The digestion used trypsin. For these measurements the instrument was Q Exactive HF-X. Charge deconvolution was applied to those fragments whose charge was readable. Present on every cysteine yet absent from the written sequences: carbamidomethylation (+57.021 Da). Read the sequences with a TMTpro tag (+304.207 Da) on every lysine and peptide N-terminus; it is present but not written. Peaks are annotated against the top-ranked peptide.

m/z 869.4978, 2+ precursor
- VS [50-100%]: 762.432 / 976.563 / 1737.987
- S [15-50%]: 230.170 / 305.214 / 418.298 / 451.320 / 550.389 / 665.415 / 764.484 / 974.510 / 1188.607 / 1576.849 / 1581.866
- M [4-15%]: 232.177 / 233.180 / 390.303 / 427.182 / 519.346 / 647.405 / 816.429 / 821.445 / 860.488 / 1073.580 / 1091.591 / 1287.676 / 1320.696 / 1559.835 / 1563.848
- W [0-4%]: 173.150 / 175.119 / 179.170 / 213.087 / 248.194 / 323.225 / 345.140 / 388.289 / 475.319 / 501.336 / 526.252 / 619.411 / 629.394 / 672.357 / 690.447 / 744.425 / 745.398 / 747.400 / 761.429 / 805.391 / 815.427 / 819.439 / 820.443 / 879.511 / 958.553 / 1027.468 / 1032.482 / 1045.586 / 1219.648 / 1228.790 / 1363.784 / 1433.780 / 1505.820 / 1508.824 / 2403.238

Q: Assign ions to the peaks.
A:
ion	m/z
y1 +K	451.320
y2 +V	550.389
y3 +D	665.415
y4 +V	764.484
y5 +D	879.511
y6 +P	976.563
y7 +D	1091.591
y8 +Q	1219.648
y9 +T	1320.696
b1 +L	418.298
b2 +T	519.346
b3 +Q	647.405
b4 +D	762.432
b6 +PD	974.510
b7 +V	1073.580
b8 +D	1188.607
b9 +V	1287.676
y6-H2O	958.553
b2-H2O	501.336
b3-H2O	629.394
b4-H2O	744.425
b4-NH3	745.398
a1	390.303
a3	619.411
a7	1045.586
precursor-H2O^2+	860.488
precursor	1737.987
internal DP	213.087
internal TQD	345.140
internal DPDV	427.182
internal PDVDV	526.252
intact tag	305.214

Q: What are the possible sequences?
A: LTQDPDVDVK
How sure: high

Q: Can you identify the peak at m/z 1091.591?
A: m/z 1091.591 = y7; the last 7 residues (DPDVDVK), charge 1+.

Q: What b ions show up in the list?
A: b1, b2, b3, b4, b6, b7, b8 and b9.